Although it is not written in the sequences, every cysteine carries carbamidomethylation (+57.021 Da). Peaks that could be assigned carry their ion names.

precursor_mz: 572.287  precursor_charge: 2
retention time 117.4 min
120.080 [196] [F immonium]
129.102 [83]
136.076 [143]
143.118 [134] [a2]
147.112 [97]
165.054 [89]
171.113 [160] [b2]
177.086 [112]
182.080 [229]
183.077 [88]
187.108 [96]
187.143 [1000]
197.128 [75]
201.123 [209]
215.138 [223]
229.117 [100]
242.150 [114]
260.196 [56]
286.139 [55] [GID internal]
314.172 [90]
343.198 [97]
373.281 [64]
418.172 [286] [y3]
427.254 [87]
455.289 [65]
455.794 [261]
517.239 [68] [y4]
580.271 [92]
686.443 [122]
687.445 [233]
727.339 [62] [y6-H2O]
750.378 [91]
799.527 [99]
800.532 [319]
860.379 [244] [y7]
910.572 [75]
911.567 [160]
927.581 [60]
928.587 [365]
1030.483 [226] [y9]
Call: LGIDDLVHFD
Confidence: high, 99%
Chemical formula: C52H78N12O17; Calculated mass: 1142.5608 Da; Explained intensity: 22%; Bond coverage: 5 of 9; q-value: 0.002; Termini: one end was not made by the enzyme

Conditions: Source species: Cricetulus griseus. Sample details: strain: CHO-K1 (monoclonal antibody producing); material: cells; medium: SFM-II; treatment: temperature shift to 31 °C. Proteolytic enzyme: trypsin. Instrument: Orbitrap Eclipse, HCD.